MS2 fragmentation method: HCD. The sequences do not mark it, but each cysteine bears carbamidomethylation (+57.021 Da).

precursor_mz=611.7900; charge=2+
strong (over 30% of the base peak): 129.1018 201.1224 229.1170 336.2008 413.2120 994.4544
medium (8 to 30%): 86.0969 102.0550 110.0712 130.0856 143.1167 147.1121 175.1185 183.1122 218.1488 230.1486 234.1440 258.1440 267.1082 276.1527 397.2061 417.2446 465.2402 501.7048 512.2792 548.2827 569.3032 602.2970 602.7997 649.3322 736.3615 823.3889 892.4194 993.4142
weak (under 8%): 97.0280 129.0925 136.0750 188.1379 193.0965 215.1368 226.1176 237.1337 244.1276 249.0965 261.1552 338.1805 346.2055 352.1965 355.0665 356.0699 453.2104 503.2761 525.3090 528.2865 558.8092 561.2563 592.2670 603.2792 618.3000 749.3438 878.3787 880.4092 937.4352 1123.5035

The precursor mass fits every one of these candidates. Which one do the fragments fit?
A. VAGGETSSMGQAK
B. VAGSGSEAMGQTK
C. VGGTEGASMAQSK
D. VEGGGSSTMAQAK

D, which is VEGGGSSTMAQAK. Count of matched b and y ions: 4 for A, 2 for B, 3 for C and 13 for D.

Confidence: very strong
Fragment matches:
102.0550	imm(E)
129.1018	y1-H2O
130.0856	y1-NH3
147.1121	y1
201.1224	a2
218.1488	y2
229.1170	b2
258.1440	a3
346.2055	y3
417.2446	y4
548.2827	y5
603.2792	precursor-NH3^2
649.3322	y6
736.3615	y7
823.3889	y8
880.4092	y9
937.4352	y10
994.4544	y11
1123.5035	y12